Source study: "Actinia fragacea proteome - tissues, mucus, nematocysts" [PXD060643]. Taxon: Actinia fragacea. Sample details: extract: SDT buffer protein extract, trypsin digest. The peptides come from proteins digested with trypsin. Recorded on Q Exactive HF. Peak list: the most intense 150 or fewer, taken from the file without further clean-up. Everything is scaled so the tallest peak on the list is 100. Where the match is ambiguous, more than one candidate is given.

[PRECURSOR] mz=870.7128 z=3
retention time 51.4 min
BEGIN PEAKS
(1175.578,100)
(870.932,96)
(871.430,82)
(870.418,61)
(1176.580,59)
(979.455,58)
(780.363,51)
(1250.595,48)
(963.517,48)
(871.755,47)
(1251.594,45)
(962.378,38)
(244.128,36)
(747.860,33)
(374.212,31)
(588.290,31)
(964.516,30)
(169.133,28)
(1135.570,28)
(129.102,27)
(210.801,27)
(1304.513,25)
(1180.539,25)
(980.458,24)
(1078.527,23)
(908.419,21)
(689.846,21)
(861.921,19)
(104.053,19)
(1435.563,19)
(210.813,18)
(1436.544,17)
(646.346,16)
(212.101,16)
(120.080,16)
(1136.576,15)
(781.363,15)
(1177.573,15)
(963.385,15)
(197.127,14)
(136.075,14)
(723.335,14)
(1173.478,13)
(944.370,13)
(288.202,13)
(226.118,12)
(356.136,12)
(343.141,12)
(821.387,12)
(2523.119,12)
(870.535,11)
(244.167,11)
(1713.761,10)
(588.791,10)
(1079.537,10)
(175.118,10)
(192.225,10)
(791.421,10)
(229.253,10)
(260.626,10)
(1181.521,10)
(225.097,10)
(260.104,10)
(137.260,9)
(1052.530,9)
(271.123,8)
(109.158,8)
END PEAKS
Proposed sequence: SHMPMQSYPGGMMPVAQGSFDAGAR, very high, 99%
Mods: none
Monoisotopic mass: 2609.1284 Da
Error: -4.5 ppm
Bonds covered: 14 of 24
Protein: DAZ-associated protein 2 (LOC116296639, A0A6P8I780)
Protein positions: 87-111
Explained peaks: y12 = 1175.578; y12 13C = 1176.580; y10 = 979.455; y8 = 780.363; b8 = 962.378; y4 = 374.212; y12++ = 588.290; internal PV-CO = 169.133; b12 = 1304.513; y10 13C = 980.458; y11 = 1078.527; y9 = 908.419; imm. M = 104.053; b13 = 1435.563; internal PGG = 212.101; imm. F = 120.080; y8 13C = 781.363; b8 13C = 963.385; internal PV = 197.127; imm. Y = 136.075; y7 = 723.335; b11 = 1173.478; b8-H2O = 944.370; b3 = 356.136; internal PGGM = 343.141; y24 = 2523.119; y12++ 13C = 588.791; y11 13C = 1079.537; y1 = 175.118; b2 = 225.097; internal MQ = 260.104